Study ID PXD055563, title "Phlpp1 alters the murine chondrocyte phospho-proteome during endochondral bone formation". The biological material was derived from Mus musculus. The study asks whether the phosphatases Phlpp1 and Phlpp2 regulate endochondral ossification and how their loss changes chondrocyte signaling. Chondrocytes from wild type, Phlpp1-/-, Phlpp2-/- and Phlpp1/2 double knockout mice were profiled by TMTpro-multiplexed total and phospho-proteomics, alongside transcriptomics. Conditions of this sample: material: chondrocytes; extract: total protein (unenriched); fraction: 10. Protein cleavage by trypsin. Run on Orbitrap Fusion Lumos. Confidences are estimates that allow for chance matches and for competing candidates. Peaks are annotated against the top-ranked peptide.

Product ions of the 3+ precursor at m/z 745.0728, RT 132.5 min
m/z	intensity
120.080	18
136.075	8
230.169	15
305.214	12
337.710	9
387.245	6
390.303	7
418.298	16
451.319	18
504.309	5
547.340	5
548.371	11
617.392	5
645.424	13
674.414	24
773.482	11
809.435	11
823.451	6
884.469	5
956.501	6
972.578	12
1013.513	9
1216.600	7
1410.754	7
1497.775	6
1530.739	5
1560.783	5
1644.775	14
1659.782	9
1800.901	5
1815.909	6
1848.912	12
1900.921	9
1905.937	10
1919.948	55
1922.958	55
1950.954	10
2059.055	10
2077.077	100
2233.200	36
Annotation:
120.080	F immonium
305.214	tag ion
390.303	a1
418.298	b1
451.319	y1
547.340	b2
548.371	y2
645.424	y3
823.451	b4
1216.600	b7
1410.754	y9
1815.909	y12
2233.200	prec
Peptide call: (tmtpro)-IEEFLEEVLC(cam)PPK(tmtpro) and a sodium ion in place of a proton (+21.982 Da), position not fixed by the fragments
Reliability: 0.90
Source protein: Chloride intracellular channel protein 4 (Clic4, Q9QYB1)
Protein positions: 91-103
Species: Mus musculus
Neutral mass: 2232.197 Da